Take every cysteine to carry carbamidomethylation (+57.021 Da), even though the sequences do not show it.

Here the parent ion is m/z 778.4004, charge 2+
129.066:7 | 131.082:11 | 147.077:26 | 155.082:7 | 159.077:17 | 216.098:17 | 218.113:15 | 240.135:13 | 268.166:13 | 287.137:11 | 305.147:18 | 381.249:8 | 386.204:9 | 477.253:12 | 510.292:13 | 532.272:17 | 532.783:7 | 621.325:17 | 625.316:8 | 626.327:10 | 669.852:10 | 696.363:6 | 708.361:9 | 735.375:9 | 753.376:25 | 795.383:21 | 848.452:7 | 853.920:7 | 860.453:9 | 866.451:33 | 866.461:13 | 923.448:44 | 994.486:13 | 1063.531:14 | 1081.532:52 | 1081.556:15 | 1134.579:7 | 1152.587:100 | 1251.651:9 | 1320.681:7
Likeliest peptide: GPLLEDGALSQAVSAGA
Reliability: 0.99
Modified residues: none
Molecular formula: C66H110N18O25
Theoretical neutral mass: 1554.7890 Da
Precursor error: -1.7 ppm
Intensity explained: 58%
Bonds covered: 12 of 16
Taxon: Homo sapiens
Specificity: one end was not made by the enzyme
Order not shown by the fragments: G1-P2, G7-A8, S10-Q11, G16-A17
What each peak is: b12 = 1152.587 | y2 = 147.077 | b8 = 753.376 | y4 = 305.147 | int. SA = 159.077 | int. SQ = 216.098 | y3 = 218.113 | b11 = 1081.556 | b11-H2O = 1063.531 | b3 = 268.166 | b5 = 510.292 | b9 = 866.461 | y4-H2O = 287.137 | int. SA-CO = 131.082 | y5-H2O = 386.204 | b13 = 1251.651 | b8-H2O = 735.375 | b6 = 625.316 | b4 = 381.249 | y2-H2O = 129.066 | b14-H2O = 1320.681 | b12-H2O = 1134.579 | b9-H2O = 848.452 | b2 = 155.082

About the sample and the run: Biological source: Homo sapiens. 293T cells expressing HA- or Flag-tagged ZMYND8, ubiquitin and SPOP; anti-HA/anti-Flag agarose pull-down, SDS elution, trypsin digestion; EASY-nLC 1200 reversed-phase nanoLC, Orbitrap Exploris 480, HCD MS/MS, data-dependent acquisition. Sample details: strain: HEK293T; material: cell lysate immunoprecipitate; genotype: overexpression of tagged ZMYND8, ubiquitin and SPOP. Enzyme: trypsin. Charge deconvolution was applied to those fragments whose charge was readable.